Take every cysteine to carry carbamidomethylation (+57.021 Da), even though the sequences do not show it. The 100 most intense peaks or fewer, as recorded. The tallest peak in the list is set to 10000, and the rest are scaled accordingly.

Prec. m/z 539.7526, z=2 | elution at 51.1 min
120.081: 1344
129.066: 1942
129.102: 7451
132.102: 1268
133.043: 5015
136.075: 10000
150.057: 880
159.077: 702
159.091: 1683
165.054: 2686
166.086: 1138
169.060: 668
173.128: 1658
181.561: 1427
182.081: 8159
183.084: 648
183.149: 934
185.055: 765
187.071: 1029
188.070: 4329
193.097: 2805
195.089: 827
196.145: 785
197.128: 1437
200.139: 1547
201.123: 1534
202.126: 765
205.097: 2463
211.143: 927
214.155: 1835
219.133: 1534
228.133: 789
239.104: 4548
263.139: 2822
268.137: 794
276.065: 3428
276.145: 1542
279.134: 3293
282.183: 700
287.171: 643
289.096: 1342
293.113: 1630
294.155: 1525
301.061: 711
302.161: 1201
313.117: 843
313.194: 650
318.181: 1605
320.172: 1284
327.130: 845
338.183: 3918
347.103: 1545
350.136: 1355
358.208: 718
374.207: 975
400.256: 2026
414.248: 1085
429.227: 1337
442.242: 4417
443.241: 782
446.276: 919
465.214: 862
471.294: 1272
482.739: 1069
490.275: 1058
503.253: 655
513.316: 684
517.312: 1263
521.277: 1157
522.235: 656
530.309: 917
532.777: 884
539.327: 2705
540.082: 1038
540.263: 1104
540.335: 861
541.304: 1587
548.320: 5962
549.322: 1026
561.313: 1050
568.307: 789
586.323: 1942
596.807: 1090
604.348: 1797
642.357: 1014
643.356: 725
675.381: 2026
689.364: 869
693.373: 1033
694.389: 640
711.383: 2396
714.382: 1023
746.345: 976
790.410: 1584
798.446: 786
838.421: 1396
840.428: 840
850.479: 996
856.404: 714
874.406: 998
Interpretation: GACDASAKLW (90%)
PTMs: only the fixed ones
Error: -0.6 ppm
Bond coverage: 8 of 9
Cleavage: one end was not made by the enzyme
Residues the ladder does not order: G1-A2
Annotated peaks: 129.066 b2; 133.043 imm(C(cam)); 159.091 imm(W); 205.097 y1; 289.096 b3; 318.181 y2; 446.276 y3; 517.312 y4; 604.348 y5; 675.381 y6; 790.410 y7; 856.404 b9-H2O; 874.406 b9

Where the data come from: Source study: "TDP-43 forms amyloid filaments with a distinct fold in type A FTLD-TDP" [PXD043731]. Sampled organism(s): Homo sapiens. Digestion of the proteins employed chymotrypsin. Note that the data were acquired on Orbitrap Eclipse with HCD fragmentation.